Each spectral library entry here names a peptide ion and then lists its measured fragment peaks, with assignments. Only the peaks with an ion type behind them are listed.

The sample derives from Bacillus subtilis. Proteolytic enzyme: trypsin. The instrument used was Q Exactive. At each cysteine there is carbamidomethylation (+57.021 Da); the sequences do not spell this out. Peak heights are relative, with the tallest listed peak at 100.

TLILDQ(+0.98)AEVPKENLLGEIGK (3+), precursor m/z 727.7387
129.1016 10 y1-H2O
147.1129 4 y1
187.1434 100 a2
199.1791 10 internal-LI-CO
204.1328 10 y2
215.1380 65 b2
227.1747 6 internal-LI
229.1164 5 internal-LD
317.2172 8 y3
328.2245 11 b3
429.1955 6 internal-LDQ(+0.98)A
445.1570 10 internal-DQ(+0.98)AE
503.2827 7 y5
599.3405 9 y11++
648.8771 5 y12++
695.4055 5 internal-PKENLL
748.9092 7 y14++
813.4358 7 y15++
870.9612 18 y16++
927.4808 30 y17++
984.0397 20 y18++
1197.6886 41 y11
How sure: firm